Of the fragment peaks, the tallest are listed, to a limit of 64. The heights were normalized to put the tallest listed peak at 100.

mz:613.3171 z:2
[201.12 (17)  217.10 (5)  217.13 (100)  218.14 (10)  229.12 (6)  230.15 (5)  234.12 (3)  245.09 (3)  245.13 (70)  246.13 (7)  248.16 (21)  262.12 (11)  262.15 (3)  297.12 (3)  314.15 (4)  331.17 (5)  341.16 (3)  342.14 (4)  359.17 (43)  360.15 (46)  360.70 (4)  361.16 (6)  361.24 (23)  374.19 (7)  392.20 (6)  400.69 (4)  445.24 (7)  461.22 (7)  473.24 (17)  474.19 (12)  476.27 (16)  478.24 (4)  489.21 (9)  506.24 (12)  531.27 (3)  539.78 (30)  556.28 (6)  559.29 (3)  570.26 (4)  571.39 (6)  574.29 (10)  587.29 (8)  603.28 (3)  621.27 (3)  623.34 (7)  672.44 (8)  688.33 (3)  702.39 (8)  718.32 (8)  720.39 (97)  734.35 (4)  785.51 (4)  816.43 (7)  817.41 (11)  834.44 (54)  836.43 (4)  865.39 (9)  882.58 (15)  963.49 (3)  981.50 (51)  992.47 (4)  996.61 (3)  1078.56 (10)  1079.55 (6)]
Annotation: 248.16 y(2) | 361.24 y(3) | 476.27 y(4) | 623.34 y(5) | 720.39 y(6) | 360.70 y(6)^2 | 834.44 y(7) | 981.50 y(8) | 1078.56 y(9) | 539.78 y(9)^2 | 245.13 b(2) | 392.20 b(3) | 506.24 b(4) | 865.39 b(7) | 230.15 y(2)-H2O | 702.39 y(6)-H2O | 816.43 y(7)-H2O | 817.41 y(7)-NH3 | 963.49 y(8)-H2O | 531.27 y(9)-NH3^2 | 374.19 b(3)-H2O | 489.21 b(4)-NH3 | 217.13 a(2) | 229.12 int DL | 262.12 int FN | 359.17 int PFN | 473.24 int PFDL | 574.29 int PFDLT | 718.32 int PFNPFD
Plausible peptides:
- FPFNPFDLTK (confidence 0.99)
Mods: none
Molecular formula: C61H84N12O15
Explained intensity: 73%
Measured neutral mass: 1224.620 Da

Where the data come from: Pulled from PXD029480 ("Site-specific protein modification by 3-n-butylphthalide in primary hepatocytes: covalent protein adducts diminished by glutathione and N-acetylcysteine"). Sample organism: Rattus norvegicus. The digesting enzyme was trypsin. Acquisition was done on Q Exactive HF-X.